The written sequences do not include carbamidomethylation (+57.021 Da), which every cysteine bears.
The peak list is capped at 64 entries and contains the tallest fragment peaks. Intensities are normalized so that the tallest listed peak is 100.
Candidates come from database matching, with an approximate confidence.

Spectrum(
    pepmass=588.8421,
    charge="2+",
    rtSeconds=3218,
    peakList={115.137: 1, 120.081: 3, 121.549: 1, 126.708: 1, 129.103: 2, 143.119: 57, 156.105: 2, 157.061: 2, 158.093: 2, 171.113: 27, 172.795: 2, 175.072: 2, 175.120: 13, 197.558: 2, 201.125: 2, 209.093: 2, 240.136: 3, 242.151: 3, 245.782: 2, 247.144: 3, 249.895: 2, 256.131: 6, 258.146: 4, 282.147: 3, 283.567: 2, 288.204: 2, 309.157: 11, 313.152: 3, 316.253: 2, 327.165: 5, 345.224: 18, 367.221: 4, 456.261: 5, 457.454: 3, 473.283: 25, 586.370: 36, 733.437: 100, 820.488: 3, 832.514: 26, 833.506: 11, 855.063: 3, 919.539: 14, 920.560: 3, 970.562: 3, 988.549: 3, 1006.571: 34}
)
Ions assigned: y1 +R = 175.120, y2 +L = 288.204, y3 +G = 345.224, y4 +Q = 473.283, y5 +L = 586.370, y6 +F = 733.437, y6^2 = 367.221, y7 +V = 832.514, y8 +S = 919.539, y9 +S = 1006.571, b2 +GI = 171.113, b3 +S = 258.146, y1-NH3 = 158.093, y4-NH3 = 456.261, b3-H2O = 240.136, b4-H2O = 327.165, a2 = 143.119, int(SS-H2O) = 157.061, int(SS) = 175.072, int(IS) = 201.125, int(LQ) = 242.151, int(VF) = 247.144, F immonium = 120.081
Top candidate: GISSVFLQGLR, 99%
Modifications: none
Precursor error: +2.9 ppm
From protein: Phakinin (BFSP2, Q13515)
Organism: Homo sapiens
Observed mass: 1175.670 Da
Order not shown by the fragments: G1-I2

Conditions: Derived from Homo sapiens. Peptides were fragmented with HCD.